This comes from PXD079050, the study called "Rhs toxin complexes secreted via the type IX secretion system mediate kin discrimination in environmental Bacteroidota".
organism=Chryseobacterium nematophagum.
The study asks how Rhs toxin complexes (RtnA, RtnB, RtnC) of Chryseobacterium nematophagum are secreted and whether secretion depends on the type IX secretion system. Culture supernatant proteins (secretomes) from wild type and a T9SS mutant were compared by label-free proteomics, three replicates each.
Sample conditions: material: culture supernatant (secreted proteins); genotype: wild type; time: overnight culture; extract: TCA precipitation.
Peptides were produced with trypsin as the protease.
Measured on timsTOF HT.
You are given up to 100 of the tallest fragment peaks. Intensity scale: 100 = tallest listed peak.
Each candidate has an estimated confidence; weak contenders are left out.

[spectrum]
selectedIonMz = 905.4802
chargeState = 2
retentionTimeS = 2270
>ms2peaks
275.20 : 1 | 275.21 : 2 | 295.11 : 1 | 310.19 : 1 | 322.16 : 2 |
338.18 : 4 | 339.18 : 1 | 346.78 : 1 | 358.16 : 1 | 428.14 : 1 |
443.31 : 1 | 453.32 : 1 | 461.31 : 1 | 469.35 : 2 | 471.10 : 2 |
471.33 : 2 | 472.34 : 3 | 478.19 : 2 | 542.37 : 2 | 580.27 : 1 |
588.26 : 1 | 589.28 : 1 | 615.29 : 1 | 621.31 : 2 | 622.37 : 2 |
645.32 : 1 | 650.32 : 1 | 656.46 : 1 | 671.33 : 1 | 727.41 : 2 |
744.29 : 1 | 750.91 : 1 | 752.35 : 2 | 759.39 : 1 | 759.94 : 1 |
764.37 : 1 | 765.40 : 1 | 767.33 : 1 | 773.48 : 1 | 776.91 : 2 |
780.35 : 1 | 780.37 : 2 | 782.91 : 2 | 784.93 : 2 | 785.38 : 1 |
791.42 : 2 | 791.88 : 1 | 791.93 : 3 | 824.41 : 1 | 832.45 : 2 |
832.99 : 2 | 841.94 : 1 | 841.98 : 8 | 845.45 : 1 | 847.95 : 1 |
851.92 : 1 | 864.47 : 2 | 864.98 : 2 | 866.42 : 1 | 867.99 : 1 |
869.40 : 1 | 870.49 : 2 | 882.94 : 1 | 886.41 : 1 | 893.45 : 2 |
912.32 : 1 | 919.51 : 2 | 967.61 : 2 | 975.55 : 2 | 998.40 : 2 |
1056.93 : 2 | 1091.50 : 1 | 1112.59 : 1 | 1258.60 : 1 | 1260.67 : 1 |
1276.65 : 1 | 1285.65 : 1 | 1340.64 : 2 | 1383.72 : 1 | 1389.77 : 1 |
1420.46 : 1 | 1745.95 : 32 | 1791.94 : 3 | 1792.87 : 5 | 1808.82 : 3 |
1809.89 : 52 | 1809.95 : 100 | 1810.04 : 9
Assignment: LDEFM[+15.9949]KLM[+15.9949]DIAPVKK
Conf.: 90%
Elemental formula: C81H136N18O24S2
Mass error: +2.3 ppm
Explained intensity: 36%
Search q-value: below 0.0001
Residues the ladder does not order: L1-D2, F4-K6, M8-I10, P12-V13
Explained peaks: y2 (275.20), y4 (471.33), y5 (542.37), y13(2+) (791.42), b3 (358.16), b6 (780.37), b7 (893.45), b14(2+) (832.45), y4-H2O (453.32), y13-NH3(2+) (782.91), p (1809.95), y13(2+) 13C (791.93)